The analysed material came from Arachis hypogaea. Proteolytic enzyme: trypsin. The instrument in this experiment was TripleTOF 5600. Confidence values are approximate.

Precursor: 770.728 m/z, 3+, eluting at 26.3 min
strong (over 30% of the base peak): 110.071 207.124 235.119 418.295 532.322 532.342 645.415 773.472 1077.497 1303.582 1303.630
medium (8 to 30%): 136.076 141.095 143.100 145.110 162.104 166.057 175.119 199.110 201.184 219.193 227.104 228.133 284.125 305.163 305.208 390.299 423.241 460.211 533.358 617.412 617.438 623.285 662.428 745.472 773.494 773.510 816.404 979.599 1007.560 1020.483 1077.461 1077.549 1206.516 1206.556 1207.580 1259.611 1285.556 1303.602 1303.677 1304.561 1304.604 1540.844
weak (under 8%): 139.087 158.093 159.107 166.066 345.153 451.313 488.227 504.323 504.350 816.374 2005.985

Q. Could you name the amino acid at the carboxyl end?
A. Residue: arginine (R).

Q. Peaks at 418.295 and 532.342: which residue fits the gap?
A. The difference is 114.047, which corresponds to asparagine (N), residue mass 114.043.

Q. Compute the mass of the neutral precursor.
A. 2309.162 Da, the result of (m/z minus 1.00728) times 3.

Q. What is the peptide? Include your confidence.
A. [iTRAQ8plex]-LNLQPHPEGGFYTETFR
Assignment confidence: secure, 99%

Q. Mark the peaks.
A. 110.071 is H immonium; 136.076 is Y immonium; 158.093 is y1-NH3+; 175.119 is y1+; 199.110 is int. PE-CO; 207.124 is int. PH-CO; 227.104 is int. PE; 228.133 is int. NL; 235.119 is int. PH; 284.125 is int. PEG; 305.163 is y2-NH3+; 390.299 is a1+; 418.295 is b1+; 423.241 is y3+; 504.350 is a2+; 532.342 is b2+; 617.438 is a3+; 645.415 is b3+; 773.472 is b4+; 816.374 is y6+; 1020.483 is y8+; 1077.497 is y9+; 1206.556 is y10+; 1303.602 is y11+

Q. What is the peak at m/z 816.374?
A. At m/z 816.374 the ion is y6+, which denotes the last 6 residues (YTETFR), charge 1+.